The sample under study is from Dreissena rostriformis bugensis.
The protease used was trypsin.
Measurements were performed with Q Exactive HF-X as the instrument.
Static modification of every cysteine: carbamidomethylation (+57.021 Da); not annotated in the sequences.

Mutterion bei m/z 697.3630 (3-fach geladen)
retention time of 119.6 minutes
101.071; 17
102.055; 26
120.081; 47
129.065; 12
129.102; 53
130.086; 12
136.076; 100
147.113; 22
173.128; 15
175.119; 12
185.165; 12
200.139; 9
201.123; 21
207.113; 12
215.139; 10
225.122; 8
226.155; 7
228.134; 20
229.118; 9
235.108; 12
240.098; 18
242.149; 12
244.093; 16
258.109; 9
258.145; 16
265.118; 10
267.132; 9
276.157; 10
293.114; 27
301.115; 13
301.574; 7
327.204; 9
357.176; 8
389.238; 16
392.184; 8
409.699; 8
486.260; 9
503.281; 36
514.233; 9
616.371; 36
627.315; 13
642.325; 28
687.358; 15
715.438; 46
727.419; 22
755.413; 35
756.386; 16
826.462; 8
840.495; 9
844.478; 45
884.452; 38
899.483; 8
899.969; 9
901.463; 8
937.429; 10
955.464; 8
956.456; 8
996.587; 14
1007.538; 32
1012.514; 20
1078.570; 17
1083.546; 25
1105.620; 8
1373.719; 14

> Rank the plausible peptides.
  KPPTMSIEQAYEVLNLEK - 99%

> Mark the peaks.
147.113 [y1], 276.157 [y2], 389.238 [y3], 503.281 [y4], 616.371 [y5], 715.438 [y6], 844.478 [y7], 1007.538 [y8], 1078.570 [y9], 226.155 [b2], 642.325 [b6], 755.413 [b7], 884.452 [b8], 1012.514 [b9], 1083.546 [b10], 129.102 [y1-H2O], 130.086 [y1-NH3], 258.145 [y2-H2O], 486.260 [y4-NH3], 826.462 [y7-H2O], 727.419 [a7], 173.128 [int(SI-CO)], 200.139 [int(LN-CO)], 201.123 [int(SI)], 207.113 [int(AY-CO)], 228.134 [int(LN)], 229.118 [int(EV)], 235.108 [int(AY)], 240.098 [int(EQ-H2O)], 258.109 [int(EQ)], 265.118 [int(YE-CO)], 293.114 [int(YE)], 327.204 [int(VLN)], 357.176 [int(NLE)], 514.233 [int(PPTMS)], 627.315 [int(PPTMSI)], 101.071 [immonium Q], 102.055 [immonium E], 136.076 [immonium Y]